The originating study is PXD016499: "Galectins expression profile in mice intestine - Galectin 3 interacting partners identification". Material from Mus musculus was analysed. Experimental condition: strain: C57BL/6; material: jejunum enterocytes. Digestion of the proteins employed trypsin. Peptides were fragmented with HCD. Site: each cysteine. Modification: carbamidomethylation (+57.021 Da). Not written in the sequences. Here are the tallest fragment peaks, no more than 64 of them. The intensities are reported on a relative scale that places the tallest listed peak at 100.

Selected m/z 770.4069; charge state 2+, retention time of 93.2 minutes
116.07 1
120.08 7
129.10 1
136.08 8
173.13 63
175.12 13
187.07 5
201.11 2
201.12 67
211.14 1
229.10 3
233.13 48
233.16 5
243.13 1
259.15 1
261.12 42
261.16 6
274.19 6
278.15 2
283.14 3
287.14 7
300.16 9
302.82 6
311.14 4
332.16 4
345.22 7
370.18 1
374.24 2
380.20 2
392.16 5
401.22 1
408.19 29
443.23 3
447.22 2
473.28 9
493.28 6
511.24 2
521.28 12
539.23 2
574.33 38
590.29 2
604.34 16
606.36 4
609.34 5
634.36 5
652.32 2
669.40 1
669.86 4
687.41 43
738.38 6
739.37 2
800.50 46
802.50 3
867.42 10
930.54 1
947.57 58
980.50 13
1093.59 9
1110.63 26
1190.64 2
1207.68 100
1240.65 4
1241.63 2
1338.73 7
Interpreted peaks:
  120.08 F immonium
  175.12 y1+
  187.07 b2+
  300.16 b3+
  447.22 b4+
  609.34 y5+
  738.38 y6+
  867.42 y7+
  980.50 y8+
  1093.59 y9+
  1240.65 y10+
First choice: GELFLLEESSIFR
Conf.: 0.90
PTMs: none
Elemental formula: C71H110N16O22
Mass error: +0.8 ppm
Explained intensity: 10%
Cleavages seen: 8 of 12
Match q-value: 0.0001
Taxon: Mus musculus
Measured neutral mass: 1538.799 Da
Order not fixed by the main ion series: G1-E2, S9-F12
Another precursor seems to contribute: SLMPYFLLTQAVR (2+), giving b2+ 201.12, y2+ 274.19, b3+ 332.16, y3+ 345.22, y4+ 473.28, y5+ 574.33, y6+ 687.41, y7+ 800.50, y8+ 947.57, y9+ 1110.63, y10+ 1207.68, y11+ 1338.73